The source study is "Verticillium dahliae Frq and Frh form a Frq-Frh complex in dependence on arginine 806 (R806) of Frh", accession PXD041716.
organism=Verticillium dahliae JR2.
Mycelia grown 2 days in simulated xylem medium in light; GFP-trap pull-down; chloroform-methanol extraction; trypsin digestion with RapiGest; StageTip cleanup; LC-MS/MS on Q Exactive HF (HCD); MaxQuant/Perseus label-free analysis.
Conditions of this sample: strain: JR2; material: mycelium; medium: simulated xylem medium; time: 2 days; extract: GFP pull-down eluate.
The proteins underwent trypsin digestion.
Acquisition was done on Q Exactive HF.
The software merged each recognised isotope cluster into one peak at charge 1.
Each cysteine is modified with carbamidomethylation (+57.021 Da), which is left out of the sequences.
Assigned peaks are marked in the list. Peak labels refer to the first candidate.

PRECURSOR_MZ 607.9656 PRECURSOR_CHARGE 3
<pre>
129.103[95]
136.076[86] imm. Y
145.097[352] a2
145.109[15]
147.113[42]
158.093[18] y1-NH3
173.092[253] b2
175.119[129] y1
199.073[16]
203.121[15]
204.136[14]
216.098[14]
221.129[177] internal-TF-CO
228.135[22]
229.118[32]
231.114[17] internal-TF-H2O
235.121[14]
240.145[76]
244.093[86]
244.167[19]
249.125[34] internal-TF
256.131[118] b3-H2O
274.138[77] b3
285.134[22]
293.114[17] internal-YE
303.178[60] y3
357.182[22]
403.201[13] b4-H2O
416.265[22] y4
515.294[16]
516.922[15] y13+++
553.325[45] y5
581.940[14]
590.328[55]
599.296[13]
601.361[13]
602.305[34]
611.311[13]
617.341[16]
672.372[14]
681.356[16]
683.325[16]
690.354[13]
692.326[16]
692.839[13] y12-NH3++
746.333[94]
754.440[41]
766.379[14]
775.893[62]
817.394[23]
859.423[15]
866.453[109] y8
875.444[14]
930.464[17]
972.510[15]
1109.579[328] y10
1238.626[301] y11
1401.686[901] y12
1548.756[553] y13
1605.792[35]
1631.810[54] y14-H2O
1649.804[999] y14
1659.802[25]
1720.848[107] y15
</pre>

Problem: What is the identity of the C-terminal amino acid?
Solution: Arginine (R).

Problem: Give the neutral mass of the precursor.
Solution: Taking the proton mass 1.00728 off the m/z and then multiplying by 3 gives 1820.875 Da.

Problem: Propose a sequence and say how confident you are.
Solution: TATFYESRPSEHLAGR (very strong, 99%)